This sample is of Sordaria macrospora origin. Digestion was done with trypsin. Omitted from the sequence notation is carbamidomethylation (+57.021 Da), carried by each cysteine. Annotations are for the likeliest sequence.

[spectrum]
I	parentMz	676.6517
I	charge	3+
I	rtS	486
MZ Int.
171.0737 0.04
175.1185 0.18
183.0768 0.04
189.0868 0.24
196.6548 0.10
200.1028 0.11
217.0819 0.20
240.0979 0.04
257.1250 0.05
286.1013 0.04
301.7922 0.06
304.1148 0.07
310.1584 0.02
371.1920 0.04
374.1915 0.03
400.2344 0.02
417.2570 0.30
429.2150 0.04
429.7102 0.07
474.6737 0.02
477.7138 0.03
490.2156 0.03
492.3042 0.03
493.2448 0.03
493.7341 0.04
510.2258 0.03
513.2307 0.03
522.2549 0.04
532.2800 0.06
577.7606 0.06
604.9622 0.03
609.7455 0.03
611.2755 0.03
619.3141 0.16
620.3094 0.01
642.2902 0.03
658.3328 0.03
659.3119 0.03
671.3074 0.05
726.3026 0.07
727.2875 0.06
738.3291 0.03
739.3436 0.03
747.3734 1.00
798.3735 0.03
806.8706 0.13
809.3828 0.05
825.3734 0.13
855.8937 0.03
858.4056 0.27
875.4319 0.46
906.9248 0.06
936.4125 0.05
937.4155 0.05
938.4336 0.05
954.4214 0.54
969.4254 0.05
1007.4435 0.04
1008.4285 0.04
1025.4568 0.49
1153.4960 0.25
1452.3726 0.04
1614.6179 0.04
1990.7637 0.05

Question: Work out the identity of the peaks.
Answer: 175.1185 y1, 417.2570 y4, 532.2800 y5, 619.3141 y6, 310.1584 y6^2+, 747.3734 y8, 374.1915 y8^2+, 875.4319 y9, 217.0819 b2, 304.1148 b3, 611.2755 b6, 726.3026 b7, 825.3734 b8, 954.4214 b9, 477.7138 b9^2+, 1025.4568 b10, 513.2307 b10^2+, 1153.4960 b11, 400.2344 y4-NH3, 658.3328 y7-H2O, 659.3119 y7-NH3, 858.4056 y9-NH3, 429.2150 y9-H2O^2+, 429.7102 y9-NH3^2+, 493.2448 y10-H2O^2+, 493.7341 y10-NH3^2+, 286.1013 b3-H2O, 936.4125 b9-H2O, 1007.4435 b10-H2O, 189.0868 a2, 200.1028 int AQ, 257.1250 int QQ, 937.4155 b9-H2O iso1

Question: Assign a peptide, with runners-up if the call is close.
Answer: SESLGHDVEAQQAGSDGGKR (confident)

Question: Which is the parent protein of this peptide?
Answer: Uncharacterized protein (SMACR_08461, A0A8S8ZEN4), residues 627 to 646.